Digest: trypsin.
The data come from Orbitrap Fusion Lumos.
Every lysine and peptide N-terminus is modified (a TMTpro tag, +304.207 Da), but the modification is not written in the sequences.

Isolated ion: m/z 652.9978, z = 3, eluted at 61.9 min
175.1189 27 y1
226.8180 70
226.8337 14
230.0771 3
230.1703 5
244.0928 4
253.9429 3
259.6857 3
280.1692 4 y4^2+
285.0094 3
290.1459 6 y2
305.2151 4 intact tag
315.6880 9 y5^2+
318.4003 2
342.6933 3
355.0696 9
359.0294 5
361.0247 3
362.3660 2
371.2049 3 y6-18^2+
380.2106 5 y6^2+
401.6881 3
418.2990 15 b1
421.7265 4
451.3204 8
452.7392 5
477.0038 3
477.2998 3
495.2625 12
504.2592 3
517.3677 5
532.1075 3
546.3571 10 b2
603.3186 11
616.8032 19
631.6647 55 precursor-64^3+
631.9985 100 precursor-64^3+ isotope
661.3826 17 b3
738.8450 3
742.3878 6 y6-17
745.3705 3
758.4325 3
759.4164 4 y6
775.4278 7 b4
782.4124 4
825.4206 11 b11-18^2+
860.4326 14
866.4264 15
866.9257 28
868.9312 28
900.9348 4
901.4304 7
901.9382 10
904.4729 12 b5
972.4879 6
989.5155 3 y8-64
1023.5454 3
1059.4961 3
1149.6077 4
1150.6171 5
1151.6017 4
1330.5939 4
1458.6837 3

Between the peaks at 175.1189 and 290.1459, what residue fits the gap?
Gap of 115.0270 observed, consistent with residue mass 115.0269 for aspartate (D).

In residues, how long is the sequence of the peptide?
Residue count: 13.

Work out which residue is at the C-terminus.
R, that is, arginine.

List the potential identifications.
LQDNEFM[Oxidation]EALRDR - 99%